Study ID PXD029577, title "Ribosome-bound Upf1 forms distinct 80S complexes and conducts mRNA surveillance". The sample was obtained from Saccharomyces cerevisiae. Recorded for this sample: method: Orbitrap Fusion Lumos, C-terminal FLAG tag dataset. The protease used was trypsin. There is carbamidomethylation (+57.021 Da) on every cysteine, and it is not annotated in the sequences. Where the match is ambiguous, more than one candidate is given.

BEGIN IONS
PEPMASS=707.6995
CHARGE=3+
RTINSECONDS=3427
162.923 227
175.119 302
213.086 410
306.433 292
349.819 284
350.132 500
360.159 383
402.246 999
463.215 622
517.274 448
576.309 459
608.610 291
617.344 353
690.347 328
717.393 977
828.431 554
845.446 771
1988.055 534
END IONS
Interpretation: LDYALIDPDFLQTVDAGVR [fairly high, 90%]
Elemental formula: C96H149N23O31
Theoretical neutral mass: 2120.0790 Da
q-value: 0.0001
Protein match: Inositol phosphosphingolipids phospholipase C (ISC1, P40015)
Location: 301-319
Protein's organism: Saccharomyces cerevisiae
Stretches of unproven order: L1-A4, I6-L11, T13-V14, A16-V18
Fragment matches:
y(1)	175.119
y(4)	402.246
y(5)	517.274
y(7)	717.393
y(8)	845.446
b(4)	463.215
b(5)	576.309
y(8)-NH3	828.431
internal-DP	213.086